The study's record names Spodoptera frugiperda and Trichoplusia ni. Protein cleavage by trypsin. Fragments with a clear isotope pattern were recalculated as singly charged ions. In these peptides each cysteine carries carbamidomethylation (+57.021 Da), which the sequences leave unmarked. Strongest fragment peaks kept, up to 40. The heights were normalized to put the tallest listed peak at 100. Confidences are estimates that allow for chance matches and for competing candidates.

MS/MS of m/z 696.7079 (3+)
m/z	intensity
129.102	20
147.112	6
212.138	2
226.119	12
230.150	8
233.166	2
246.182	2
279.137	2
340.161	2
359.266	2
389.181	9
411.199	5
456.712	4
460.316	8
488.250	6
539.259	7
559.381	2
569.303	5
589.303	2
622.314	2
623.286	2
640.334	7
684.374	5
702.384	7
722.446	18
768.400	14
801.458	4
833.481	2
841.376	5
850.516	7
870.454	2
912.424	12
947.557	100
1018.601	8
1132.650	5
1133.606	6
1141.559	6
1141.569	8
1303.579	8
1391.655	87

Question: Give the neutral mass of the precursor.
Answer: 2087.102 Da, which is the difference m/z − 1.00728 multiplied by 3.

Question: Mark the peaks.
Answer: y1 147.112, y2 246.182, y3 359.266, y4 460.316, y5 559.381, y6 722.446, y7 850.516, y8 947.557, y9 1018.601, y10 1132.650, b2 230.150, b6 569.303, b7 640.334, b8 768.400, b12 1141.559, y1-H2O 129.102, y7-NH3 833.481, b2-H2O 212.138, internal PQ 226.119, internal PGAN 340.161, internal PQY 389.181, internal NAPQ 411.199, internal PQYV 488.250, internal PGANAQ 539.259, internal PQYVT 589.303, internal PQYVTL 702.384

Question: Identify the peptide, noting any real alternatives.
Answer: KTPGANAQTSNAPQYVTLVK
Certainty: 0.99

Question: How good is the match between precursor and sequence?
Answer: Error +0.4 ppm vs. calculated m/z 696.7076.

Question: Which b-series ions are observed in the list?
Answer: b2, b6, b7, b8 and b12.

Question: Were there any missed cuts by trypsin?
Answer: 1 (after K1).

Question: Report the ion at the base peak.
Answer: m/z 947.557 corresponds to y8, i.e. the last 8 residues (PQYVTLVK), charge 1+.